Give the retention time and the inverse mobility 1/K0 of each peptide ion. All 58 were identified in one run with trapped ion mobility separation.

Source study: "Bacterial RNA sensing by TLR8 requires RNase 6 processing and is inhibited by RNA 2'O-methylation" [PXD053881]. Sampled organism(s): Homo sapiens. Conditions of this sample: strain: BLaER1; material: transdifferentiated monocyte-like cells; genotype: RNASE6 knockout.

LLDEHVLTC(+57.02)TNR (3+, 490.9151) RT 35.9 min; 1/K0 = 0.765
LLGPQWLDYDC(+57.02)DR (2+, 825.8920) RT 74.1 min; 1/K0 = 1.049
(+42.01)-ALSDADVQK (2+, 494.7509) RT 30.3 min; 1/K0 = 0.846
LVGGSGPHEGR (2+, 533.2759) RT 6.1 min; 1/K0 = 0.870
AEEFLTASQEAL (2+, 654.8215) RT 70.0 min; 1/K0 = 0.957
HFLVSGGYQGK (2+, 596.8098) RT 20.7 min; 1/K0 = 0.903
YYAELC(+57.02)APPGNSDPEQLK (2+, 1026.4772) RT 53.2 min; 1/K0 = 1.151
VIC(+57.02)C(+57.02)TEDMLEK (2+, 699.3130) RT 36.3 min; 1/K0 = 0.982
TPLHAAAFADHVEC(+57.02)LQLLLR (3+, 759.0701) RT 78.5 min; 1/K0 = 0.919
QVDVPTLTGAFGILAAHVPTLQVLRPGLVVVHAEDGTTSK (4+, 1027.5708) RT 92.2 min; 1/K0 = 1.075
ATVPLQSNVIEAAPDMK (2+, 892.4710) RT 62.9 min; 1/K0 = 1.096
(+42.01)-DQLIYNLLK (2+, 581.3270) RT 87.3 min; 1/K0 = 0.909
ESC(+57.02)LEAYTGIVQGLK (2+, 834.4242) RT 75.0 min; 1/K0 = 1.094
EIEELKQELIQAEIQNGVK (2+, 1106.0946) RT 71.3 min; 1/K0 = 1.253
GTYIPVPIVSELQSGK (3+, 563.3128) RT 81.0 min; 1/K0 = 0.886
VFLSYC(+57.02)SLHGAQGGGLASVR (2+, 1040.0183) RT 60.5 min; 1/K0 = 1.227
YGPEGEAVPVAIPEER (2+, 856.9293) RT 58.7 min; 1/K0 = 1.057
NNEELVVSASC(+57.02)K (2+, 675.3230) RT 24.0 min; 1/K0 = 0.958
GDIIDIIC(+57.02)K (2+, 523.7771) RT 66.5 min; 1/K0 = 0.845
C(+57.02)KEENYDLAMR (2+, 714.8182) RT 21.2 min; 1/K0 = 0.965
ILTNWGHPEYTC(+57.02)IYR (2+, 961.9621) RT 60.0 min; 1/K0 = 1.165
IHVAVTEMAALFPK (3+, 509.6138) RT 74.7 min; 1/K0 = 0.836
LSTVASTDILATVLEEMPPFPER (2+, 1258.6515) RT 95.2 min; 1/K0 = 1.381
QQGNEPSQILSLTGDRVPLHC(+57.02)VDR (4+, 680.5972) RT 65.0 min; 1/K0 = 0.897
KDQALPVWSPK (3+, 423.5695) RT 37.4 min; 1/K0 = 0.703
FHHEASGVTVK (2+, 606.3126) RT 6.7 min; 1/K0 = 0.931
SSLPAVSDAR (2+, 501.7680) RT 21.2 min; 1/K0 = 0.841
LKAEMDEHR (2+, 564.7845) RT 6.4 min; 1/K0 = 0.904
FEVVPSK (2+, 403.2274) RT 24.0 min; 1/K0 = 0.803
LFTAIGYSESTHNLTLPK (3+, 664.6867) RT 66.9 min; 1/K0 = 0.928
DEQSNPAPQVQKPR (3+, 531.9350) RT 10.8 min; 1/K0 = 0.716
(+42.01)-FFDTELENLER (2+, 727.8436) RT 90.6 min; 1/K0 = 0.970
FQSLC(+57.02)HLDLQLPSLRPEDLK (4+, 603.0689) RT 78.6 min; 1/K0 = 0.903
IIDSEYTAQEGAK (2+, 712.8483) RT 22.2 min; 1/K0 = 0.970
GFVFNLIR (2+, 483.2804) RT 76.1 min; 1/K0 = 0.837
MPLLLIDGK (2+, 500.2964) RT 68.9 min; 1/K0 = 0.818
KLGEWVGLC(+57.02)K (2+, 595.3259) RT 40.9 min; 1/K0 = 0.913
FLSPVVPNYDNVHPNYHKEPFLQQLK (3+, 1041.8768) RT 68.2 min; 1/K0 = 1.033
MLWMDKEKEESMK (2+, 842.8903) RT 32.2 min; 1/K0 = 1.088
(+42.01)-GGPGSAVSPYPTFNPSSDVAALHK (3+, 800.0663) RT 66.6 min; 1/K0 = 0.986
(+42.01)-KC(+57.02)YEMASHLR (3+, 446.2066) RT 18.7 min; 1/K0 = 0.753
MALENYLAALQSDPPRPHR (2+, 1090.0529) RT 72.1 min; 1/K0 = 1.302
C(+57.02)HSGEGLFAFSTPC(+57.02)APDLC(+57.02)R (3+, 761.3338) RT 71.2 min; 1/K0 = 0.919
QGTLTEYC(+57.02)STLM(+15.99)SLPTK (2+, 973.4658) RT 64.3 min; 1/K0 = 1.147
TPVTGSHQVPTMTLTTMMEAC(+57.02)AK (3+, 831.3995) RT 68.7 min; 1/K0 = 1.074
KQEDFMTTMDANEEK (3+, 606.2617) RT 33.7 min; 1/K0 = 0.825
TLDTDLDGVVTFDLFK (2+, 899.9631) RT 90.2 min; 1/K0 = 1.112
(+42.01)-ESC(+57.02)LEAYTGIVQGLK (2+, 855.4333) RT 80.9 min; 1/K0 = 1.085
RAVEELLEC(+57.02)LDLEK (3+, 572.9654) RT 75.7 min; 1/K0 = 0.834
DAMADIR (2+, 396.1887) RT 17.8 min; 1/K0 = 0.777
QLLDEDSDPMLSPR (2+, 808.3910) RT 60.0 min; 1/K0 = 1.039
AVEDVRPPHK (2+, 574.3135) RT 7.6 min; 1/K0 = 0.880
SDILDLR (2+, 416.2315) RT 46.4 min; 1/K0 = 0.781
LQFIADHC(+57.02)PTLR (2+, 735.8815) RT 47.2 min; 1/K0 = 1.024
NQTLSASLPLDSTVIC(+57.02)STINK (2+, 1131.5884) RT 77.7 min; 1/K0 = 1.257
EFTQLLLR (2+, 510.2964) RT 64.8 min; 1/K0 = 0.853
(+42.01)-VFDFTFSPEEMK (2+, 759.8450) RT 91.0 min; 1/K0 = 0.988
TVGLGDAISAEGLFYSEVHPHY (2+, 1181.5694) RT 84.3 min; 1/K0 = 1.306